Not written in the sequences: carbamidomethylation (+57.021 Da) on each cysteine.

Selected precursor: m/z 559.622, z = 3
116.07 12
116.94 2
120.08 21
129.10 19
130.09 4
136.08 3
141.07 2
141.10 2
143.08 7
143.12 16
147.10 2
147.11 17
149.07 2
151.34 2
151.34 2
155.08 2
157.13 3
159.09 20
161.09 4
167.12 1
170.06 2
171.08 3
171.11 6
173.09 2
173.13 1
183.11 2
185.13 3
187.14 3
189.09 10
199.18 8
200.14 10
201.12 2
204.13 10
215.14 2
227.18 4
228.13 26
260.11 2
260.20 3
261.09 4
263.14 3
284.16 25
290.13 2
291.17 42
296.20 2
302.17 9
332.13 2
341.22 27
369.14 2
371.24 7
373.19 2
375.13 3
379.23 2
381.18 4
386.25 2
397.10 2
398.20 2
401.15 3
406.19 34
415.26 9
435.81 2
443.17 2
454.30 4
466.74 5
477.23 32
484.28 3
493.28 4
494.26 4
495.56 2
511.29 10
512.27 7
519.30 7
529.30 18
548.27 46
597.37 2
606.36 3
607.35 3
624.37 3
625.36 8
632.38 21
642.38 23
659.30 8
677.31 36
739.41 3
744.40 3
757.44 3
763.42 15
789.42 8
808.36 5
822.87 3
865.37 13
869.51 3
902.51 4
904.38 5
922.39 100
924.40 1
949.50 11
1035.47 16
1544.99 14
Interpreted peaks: y1 +K at 147.11 | y2 +G at 204.13 | y3 +S at 291.17 | y4 +D at 406.19 | y5 +A at 477.23 | y6 +A at 548.27 | y7 +E at 677.31 | y8 +M at 808.36 | y9 +G at 865.37 | y10 +G at 922.39 | y11 +I at 1035.47 | b2 +ST at 189.09 | b3 +L at 302.17 | b4 +L at 415.26 | b5 +N at 529.30 | b6 +I at 642.38 | b9 +IGG at 869.51 | y1-H2O at 129.10 | y1-NH3 at 130.09 | y7-H2O at 659.30 | y10-H2O at 904.38 | b2-H2O at 171.08 | b3-H2O at 284.16 | b5-H2O at 511.29 | b5-NH3 at 512.27 | b6-H2O at 624.37 | b6-NH3 at 625.36 | a2 at 161.09 | internal AA at 143.08 | internal IG-CO at 143.12 | internal IG at 171.11 | internal TL-CO at 187.14 | internal LL-CO at 199.18 | internal LN-CO at 200.14 | internal TL at 215.14 | internal LL at 227.18 | internal LN at 228.13 | internal ME at 261.09 | internal MEA at 332.13 | internal LLN at 341.22 | internal GGME at 375.13 | internal LLNI at 454.30
Putative IDs: {"STLLNIIGGMEAADSGK": "very strong, 99%"}
Chemical formula: C70H121N19O26S
Measured neutral mass: 1675.844 Da
Residues whose order the peaks leave open: S1-T2

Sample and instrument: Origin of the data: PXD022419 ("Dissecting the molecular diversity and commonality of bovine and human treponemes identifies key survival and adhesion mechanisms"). Conditions of this sample: organism: Treponema phagedenis; material: cell pellet. Digestion enzyme: trypsin. Which instrument? Q Exactive.